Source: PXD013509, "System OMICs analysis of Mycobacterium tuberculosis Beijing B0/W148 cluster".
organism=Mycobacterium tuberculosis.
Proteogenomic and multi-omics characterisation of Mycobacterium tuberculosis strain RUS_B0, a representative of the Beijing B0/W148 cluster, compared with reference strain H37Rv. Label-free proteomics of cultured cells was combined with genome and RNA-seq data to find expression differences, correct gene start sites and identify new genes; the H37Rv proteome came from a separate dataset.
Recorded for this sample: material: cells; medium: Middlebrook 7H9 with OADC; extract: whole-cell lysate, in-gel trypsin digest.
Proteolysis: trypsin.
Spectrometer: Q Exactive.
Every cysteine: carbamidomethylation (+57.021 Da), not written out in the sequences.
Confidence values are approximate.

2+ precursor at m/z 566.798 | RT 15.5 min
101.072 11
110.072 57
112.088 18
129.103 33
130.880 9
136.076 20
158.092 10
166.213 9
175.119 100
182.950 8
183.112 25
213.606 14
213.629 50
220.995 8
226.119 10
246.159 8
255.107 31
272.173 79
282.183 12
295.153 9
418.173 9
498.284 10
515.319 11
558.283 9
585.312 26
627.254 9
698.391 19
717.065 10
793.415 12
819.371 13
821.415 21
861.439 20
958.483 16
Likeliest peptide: DRYLSSVHR (99%)
Calculated monoisotopic mass: 1131.5785 Da; Share of listed intensity explained: 50%; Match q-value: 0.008; Measured neutral mass: 1131.581 Da
Annotated peaks:
immonium H: 110.072
immonium R-NH3: 112.088
immonium Y: 136.076
y1-NH3: 158.092
y1: 175.119
b2-NH3: 255.107
y2-NH3: 295.153
b3-NH3: 418.173
y4: 498.284
prec-NH3²⁺: 558.283
y5: 585.312
y6: 698.391
b7: 821.415
b8: 958.483